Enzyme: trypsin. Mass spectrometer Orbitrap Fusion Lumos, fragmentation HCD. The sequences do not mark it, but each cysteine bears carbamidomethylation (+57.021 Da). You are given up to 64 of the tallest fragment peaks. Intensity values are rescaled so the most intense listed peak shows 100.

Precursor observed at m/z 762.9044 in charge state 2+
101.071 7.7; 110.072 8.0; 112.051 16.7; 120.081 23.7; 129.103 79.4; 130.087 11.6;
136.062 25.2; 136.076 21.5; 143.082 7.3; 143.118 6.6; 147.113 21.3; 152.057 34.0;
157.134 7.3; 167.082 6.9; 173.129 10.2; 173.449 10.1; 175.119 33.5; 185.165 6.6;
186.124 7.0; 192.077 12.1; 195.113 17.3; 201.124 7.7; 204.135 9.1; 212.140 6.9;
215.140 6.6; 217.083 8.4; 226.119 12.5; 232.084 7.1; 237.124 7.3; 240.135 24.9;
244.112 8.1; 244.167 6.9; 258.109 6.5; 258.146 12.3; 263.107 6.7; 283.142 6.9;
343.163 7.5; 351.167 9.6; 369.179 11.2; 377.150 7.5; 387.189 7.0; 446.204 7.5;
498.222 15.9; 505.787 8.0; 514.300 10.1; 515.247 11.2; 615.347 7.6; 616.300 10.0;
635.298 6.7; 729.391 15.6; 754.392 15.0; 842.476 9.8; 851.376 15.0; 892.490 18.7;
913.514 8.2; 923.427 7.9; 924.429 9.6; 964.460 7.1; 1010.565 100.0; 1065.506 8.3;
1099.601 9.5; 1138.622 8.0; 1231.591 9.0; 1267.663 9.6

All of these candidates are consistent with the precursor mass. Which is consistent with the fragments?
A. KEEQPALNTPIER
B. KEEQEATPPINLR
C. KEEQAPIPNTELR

Answer: A, KEEQPALNTPIER. Matched fragment ions of the b and y series: 13 for A, 8 for B and 10 for C.

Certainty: almost certain
Annotated peaks: 175.119 is y1 +R | 514.300 is y4 +PIE | 615.347 is y5 +T | 729.391 is y6 +N | 842.476 is y7 +L | 913.514 is y8 +A | 1010.565 is y9 +P | 505.787 is y9 2+ | 1138.622 is y10 +Q | 1267.663 is y11 +E | 258.146 is b2 +KE | 387.189 is b3 +E | 515.247 is b4 +Q | 240.135 is b2-H2O | 369.179 is b3-H2O | 498.222 is b4-NH3 | 754.392 is precursor-NH3 2+ | 101.071 is imm Q